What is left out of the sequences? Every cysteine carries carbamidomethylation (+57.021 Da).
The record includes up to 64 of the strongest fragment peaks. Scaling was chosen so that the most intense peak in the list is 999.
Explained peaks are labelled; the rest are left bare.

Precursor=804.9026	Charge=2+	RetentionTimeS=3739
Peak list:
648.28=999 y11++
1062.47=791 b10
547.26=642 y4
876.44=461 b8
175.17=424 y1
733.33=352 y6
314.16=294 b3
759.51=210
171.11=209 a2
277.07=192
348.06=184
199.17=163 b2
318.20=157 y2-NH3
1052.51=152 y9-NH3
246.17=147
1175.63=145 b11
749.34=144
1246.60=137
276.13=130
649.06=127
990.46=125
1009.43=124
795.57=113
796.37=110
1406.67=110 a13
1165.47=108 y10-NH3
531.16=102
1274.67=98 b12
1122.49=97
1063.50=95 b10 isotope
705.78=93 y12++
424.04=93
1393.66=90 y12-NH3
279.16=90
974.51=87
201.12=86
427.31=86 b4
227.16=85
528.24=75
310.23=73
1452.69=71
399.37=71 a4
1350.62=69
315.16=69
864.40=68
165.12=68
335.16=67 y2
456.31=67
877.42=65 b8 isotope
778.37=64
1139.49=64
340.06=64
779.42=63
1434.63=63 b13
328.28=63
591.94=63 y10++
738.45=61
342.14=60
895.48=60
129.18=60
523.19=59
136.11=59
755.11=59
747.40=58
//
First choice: VVDLLAQDADIVCR plus a sodium ion in place of a proton (+21.982 Da), site not determined
Match confidence: 90%
Organism: Homo sapiens

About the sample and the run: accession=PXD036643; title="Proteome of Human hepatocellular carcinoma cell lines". organism=Homo sapiens. Sample conditions: run type: fraction series; strain: HCCLM3; material: cultured cells; health: hepatocellular carcinoma; medium: DMEM with 10% fetal bovine serum; extract: whole-cell lysate tryptic peptides, high-pH reversed-phase fractionated; fraction: 4. Digestion protease: trypsin. The instrument was Q Exactive HF, and the fragmentation method was HCD. Low-resolution MS/MS; allow 0.5 m/z on fragment masses.